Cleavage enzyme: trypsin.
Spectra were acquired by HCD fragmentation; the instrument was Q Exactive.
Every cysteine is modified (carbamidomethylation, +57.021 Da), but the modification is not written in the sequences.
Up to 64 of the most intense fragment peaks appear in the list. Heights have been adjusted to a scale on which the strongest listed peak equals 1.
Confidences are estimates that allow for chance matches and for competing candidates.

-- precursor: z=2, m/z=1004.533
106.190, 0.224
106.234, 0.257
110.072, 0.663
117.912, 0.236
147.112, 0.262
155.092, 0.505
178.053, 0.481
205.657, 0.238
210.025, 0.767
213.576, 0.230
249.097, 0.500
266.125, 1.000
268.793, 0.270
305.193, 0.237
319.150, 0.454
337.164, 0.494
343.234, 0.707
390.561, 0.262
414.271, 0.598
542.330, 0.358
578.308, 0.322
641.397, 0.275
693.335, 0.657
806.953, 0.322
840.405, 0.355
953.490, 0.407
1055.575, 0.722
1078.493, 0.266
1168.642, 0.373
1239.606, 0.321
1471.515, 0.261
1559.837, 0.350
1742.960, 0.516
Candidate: HQALQDFLSAQQVQAPVK
Assignment confidence: 99%
Molecular formula: C89H142N26O27; Monoisotopic mass: 2007.0538 Da; Matched intensity: 62%; Protein: Protein-arginine deiminase type-4 (PADI4, Q9UM07)
Assigned peaks: 266.125 (b2); 1055.575 (y10); 343.234 (y3); 110.072 (immonium H); 693.335 (b6); 414.271 (y4); 1742.960 (y16); 249.097 (b2-NH3); 337.164 (b3); 319.150 (b3-H2O); 953.490 (b8); 542.330 (y5); 840.405 (b7); 578.308 (b5); 1239.606 (b11); 641.397 (y6); 147.112 (y1)